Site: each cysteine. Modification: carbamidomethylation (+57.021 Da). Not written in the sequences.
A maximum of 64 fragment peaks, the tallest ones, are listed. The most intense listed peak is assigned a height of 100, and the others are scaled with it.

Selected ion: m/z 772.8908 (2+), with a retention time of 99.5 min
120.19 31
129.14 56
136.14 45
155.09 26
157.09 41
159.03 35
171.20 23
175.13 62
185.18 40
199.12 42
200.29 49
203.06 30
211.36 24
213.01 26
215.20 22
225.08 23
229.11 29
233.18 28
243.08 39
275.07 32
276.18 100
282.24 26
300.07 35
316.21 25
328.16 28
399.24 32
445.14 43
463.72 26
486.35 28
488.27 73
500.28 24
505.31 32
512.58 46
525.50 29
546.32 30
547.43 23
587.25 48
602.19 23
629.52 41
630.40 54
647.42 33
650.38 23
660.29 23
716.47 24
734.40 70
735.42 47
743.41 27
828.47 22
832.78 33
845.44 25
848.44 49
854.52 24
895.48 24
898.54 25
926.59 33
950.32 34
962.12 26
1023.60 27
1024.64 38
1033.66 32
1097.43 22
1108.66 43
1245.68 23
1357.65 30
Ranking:
1. LADPDWLFVPDTR (confidence 99%)
Modifications: none
Chemical formula: C72H105N17O21
Error: -0.0 ppm
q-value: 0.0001
Neutral mass: 1543.767 Da
Order taken from the database: L1-A2, P4-D5, W6-L7, P10-D11
Identified fragments:
y1 +R 175.13
y2 +T 276.18
y4 +PD 488.27
y5 +V 587.25
y6 +F 734.40
y8 +WL 1033.66
y10 +PD 1245.68
b2 +LA 185.18
b3 +D 300.07
b3-H2O 282.24
a2 or y1-H2O 157.09
y12 2+ or y6-H2O 716.47
imm. F 120.19
imm. W 159.03

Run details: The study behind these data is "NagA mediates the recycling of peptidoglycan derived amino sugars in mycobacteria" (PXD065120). Organism: Mycolicibacterium smegmatis. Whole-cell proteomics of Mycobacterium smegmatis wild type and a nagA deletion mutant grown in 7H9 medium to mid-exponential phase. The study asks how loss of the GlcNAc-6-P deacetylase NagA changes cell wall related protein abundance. Recorded for this sample: material: whole cells; medium: Middlebrook 7H9; time: mid-exponential phase (OD600 0.8); genotype: nagA deletion mutant. Enzymatic digestion was performed using trypsin. Instrument = Orbitrap Fusion. Expect fragment mass errors of up to 0.5 m/z.